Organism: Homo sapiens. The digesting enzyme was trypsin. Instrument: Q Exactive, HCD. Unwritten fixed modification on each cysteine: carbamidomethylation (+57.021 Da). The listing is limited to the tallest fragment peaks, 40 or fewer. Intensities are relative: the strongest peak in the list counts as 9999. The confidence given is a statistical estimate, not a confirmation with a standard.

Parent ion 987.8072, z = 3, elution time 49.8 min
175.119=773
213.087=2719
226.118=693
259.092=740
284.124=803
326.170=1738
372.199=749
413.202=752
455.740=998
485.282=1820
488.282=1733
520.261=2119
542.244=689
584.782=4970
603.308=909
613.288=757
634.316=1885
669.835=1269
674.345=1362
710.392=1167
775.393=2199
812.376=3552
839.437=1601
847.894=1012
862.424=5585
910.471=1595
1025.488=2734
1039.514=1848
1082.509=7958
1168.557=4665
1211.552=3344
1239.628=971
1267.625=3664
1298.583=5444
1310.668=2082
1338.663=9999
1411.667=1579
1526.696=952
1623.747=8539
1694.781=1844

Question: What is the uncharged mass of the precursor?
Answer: Mass (neutral) 2960.400 Da, computed as (m/z − 1.00728) × 3.

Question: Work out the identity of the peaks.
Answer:
- 175.119: y1
- 213.087: internal-PD
- 226.118: internal-PQ
- 259.092: internal-EE
- 284.124: internal-APD
- 326.170: internal-PDL
- 372.199: b3
- 413.202: internal-PDLS
- 455.740: b8 2+
- 485.282: b4
- 488.282: y4
- 520.261: b9 2+
- 542.244: internal-PDLSE
- 584.782: b10 2+
- 603.308: y5
- 634.316: b11 2+
- 669.835: b12 2+
- 674.345: y6
- 710.392: b6
- 775.393: y7
- 812.376: y15 2+
- 839.437: b7
- 847.894: y16 2+
- 862.424: y8
- 910.471: b8
- 1025.488: y9
- 1039.514: b9
- 1082.509: y10
- 1168.557: b10
- 1211.552: y11
- 1239.628: a11
- 1267.625: b11
- 1298.583: y12
- 1310.668: a12
- 1338.663: b12
- 1411.667: y13
- 1526.696: y14
- 1623.747: y15
- 1694.781: y16

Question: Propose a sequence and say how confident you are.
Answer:
* SQRLPQEAEEVAPDLSEGYSTADELAR [99%]

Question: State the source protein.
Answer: Obscurin (OBSCN, Q5VST9), residues 4768 to 4794.